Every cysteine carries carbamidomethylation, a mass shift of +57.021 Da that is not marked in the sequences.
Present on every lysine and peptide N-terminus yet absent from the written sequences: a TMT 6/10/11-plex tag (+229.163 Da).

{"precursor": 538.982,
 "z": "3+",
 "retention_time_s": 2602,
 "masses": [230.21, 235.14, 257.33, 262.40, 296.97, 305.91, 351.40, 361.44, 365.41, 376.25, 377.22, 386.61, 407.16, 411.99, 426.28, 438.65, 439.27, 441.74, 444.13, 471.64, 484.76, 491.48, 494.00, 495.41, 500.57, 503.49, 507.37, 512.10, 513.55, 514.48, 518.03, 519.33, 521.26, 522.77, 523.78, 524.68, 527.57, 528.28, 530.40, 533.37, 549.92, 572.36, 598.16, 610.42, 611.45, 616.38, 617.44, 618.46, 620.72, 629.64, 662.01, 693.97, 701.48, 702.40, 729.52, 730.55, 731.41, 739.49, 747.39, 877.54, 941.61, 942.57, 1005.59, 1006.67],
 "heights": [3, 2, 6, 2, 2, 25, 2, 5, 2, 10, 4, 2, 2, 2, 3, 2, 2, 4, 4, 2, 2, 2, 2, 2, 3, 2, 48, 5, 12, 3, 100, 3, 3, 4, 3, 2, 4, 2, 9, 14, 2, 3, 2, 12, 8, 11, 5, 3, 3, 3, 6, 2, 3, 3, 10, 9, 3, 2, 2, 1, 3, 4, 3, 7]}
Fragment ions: {"y(1) +K": 376.25, "y(2) +H": 513.55, "y(2) 2+": 257.33, "y(3) +P": 610.42, "y(3) 2+": 305.91, "y(7) 2+": 549.92, "b(4)": 616.38, "b(5) +I": 729.52, "b(5) 2+": 365.41, "b(7) +M[Oxidation]E": 1005.59, "b(7) 2+": 503.49, "parent-H2O 3+": 533.37, "y(2) 13C": 514.48, "b(4) 13C": 617.44}
Peptide call: SVTVIM[Oxidation]EPHK
Confidence: 0.99
Mods: oxidation on M6 | Elemental formula: C66[13C]8H125N15[15N]2O20S | Theoretical neutral mass: 1613.9217 Da | Share of listed intensity explained: 28% | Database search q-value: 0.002 | Protein: Transformation/transcription domain-associated protein (TRRAP, Q9Y4A5) | Location: 1274-1283 | Protein's organism: Homo sapiens

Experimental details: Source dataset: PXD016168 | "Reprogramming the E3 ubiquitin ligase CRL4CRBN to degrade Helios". The analysed material came from Homo sapiens. Experimental condition: run type: fraction series; strain: Jurkat; material: cells; health: T-cell acute lymphoblastic leukemia cell line; time: 4 hours; tmt channels: vehicle (DMSO) x3, ALV1 1 µM, ALV2 1 µM; fraction: 11. Protein digestion was performed with trypsin. Which instrument and fragmentation? Orbitrap Fusion Lumos and CID. Expect fragment mass errors of up to 0.5 m/z.